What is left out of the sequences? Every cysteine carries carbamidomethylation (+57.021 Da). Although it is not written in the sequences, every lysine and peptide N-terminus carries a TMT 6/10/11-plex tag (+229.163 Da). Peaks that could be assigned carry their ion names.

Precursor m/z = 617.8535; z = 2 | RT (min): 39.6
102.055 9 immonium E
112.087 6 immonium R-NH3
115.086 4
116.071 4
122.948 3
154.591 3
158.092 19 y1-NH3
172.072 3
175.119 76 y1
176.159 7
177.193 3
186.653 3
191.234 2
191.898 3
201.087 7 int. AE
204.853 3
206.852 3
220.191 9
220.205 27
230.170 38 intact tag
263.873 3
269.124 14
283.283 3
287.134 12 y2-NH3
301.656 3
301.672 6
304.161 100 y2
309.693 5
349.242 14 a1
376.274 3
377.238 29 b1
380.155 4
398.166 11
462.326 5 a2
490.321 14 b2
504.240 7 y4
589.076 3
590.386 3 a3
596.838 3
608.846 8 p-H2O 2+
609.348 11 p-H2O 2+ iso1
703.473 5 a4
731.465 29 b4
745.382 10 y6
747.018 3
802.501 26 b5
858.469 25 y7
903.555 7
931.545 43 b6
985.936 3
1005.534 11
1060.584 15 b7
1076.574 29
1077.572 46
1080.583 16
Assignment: FLQLAEER
Posterior probability: 0.99
Formula: C53[13C]4H92N13[15N]O16
Neutral mass: 1233.692 Da

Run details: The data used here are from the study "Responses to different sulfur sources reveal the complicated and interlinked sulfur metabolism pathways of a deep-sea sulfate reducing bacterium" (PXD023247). The biological source of the sample is Oceanidesulfovibrio marinus. Experimental condition: run type: fraction series; strain: CS1; material: cells. Enzyme: trypsin. Note that the data were acquired on Q Exactive Plus with HCD fragmentation.